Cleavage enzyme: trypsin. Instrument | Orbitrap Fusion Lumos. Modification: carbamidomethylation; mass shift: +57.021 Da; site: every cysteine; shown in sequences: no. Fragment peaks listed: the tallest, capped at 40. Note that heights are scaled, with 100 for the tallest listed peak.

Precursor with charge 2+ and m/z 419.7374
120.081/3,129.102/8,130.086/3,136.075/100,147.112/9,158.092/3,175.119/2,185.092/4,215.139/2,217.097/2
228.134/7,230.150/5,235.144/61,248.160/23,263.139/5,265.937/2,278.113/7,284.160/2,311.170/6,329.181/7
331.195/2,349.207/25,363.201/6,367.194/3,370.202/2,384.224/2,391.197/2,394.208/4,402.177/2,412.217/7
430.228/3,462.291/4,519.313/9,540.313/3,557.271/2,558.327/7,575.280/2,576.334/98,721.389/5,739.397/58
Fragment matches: 147.112 [y1 +K]; 248.160 [y2 +T]; 349.207 [y3 +T]; 462.291 [y4 +L]; 519.313 [y5 +G]; 576.334 [y6 +G]; 739.397 [y7 +Y]; 370.202 [y7^2]; 263.139 [b2 +VY]; 129.102 [y1-H2O]; 130.086 [y1-NH3]; 230.150 [y2-H2O]; 331.195 [y3-H2O]; 558.327 [y6-H2O]; 721.389 [y7-H2O]; 235.144 [a2]; 215.139 [int. LT]; 228.134 [int. GGL]; 278.113 [int. YGG]; 329.181 [int. GGLT]; 391.197 [int. YGGL]; 136.075 [immonium Y]
Candidate sequences:
- VYGGLTTK, 0.99
Formula: C38H63N9O12; Calculated monoisotopic mass: 837.4596 Da; Error: +0.7 ppm; Matched intensity: 88%; Bond coverage: 7 of 7; Precursor neutral mass: 837.460 Da; Residues whose order the peaks leave open: none